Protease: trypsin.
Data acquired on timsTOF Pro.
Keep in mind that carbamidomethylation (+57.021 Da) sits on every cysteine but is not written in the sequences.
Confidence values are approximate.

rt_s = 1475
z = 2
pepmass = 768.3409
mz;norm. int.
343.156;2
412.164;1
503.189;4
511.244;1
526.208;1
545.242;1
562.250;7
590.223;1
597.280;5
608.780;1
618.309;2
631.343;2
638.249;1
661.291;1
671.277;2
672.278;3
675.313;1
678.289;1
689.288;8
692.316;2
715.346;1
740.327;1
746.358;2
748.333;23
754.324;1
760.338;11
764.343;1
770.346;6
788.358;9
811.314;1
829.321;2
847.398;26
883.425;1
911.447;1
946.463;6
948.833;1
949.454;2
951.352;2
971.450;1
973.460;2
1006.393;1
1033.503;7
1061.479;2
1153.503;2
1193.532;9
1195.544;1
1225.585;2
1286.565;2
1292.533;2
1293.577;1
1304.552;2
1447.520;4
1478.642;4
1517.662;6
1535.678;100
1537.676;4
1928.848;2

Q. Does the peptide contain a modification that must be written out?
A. Modifications to report: none.

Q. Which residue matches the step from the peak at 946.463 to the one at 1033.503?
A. That is a gap of 87.040, so it matches serine (S) (residue mass 87.032).

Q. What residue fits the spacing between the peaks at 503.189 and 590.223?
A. The gap comes to 87.034. The residue that fits is serine (S), residue mass 87.032.

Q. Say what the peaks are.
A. 562.25 is y5 | 748.33 is y6 +W | 847.40 is y7 +V | 946.46 is y8 +V | 1033.50 is y9 +S | 1193.53 is y10 +C | 597.28 is y10^2 | 675.31 is y12^2 +GV | 1478.64 is y13 +E | 343.16 is b4 | 503.19 is b5 +C | 590.22 is b6 +S | 689.29 is b7 +V | 788.36 is b8 +V | 1061.48 is b10 +WS | 1304.55 is b12 +QD | 671.28 is b7-H2O | 770.35 is b8-H2O | 661.29 is a7 | 1535.68 is prec

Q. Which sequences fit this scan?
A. GEGVCSVVWSQDGR - near certain

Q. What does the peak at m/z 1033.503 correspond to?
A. m/z 1033.503 is due to y9, that is, the last 9 residues (SVVWSQDGR), charge 1+.